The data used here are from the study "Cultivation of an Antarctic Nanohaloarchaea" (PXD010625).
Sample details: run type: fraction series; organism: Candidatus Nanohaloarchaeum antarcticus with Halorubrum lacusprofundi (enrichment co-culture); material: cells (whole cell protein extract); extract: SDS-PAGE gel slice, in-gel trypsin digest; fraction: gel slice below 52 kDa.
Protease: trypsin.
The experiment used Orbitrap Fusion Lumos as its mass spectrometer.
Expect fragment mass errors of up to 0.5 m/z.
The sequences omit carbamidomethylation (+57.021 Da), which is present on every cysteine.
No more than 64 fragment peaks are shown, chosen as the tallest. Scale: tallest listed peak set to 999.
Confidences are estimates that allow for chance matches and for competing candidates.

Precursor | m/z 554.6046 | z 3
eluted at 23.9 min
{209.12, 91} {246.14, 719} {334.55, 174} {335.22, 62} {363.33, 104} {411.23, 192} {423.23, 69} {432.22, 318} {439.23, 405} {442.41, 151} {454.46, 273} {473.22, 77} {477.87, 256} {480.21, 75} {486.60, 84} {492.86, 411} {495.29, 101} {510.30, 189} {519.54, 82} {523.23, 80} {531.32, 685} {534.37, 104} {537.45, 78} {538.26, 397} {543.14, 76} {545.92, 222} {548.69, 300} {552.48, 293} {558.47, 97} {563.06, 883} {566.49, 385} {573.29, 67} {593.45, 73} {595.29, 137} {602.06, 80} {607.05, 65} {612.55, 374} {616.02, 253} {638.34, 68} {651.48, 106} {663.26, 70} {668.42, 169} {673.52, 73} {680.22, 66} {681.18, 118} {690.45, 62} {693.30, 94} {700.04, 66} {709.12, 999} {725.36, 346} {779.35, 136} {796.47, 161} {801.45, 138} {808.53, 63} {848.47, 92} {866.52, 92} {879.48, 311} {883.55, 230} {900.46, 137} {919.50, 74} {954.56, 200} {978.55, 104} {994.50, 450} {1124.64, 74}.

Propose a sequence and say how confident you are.
IDDHVGAASAGHVADAR
Chance of being right: 0.99

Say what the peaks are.
- y2+, 246.14
- y4+, 432.22
- y5+, 531.32
- y6+, 668.42
- y7+, 725.36
- y7++, 363.33
- y8+, 796.47
- y9+, 883.55
- y9++, 442.41
- y10+, 954.56
- y10++, 477.87
- b8+, 779.35
- b9+, 866.52
- b11+, 994.50
- b12++, 566.49
- b13++, 616.02
- b13+++, 411.23
- b15++, 709.12
- b7-H2O+, 690.45
- b9-H2O+, 848.47
- b10-H2O+, 919.50
- b13-H2O++, 607.05
- b15-H2O++, 700.04
- parent-H2O+++, 548.69

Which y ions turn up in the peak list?
y2, y4, y5, y6, y7, y8, y9 and y10.

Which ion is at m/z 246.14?
That's y2+ at m/z 246.14, in other words the last 2 residues (AR), charge 1+.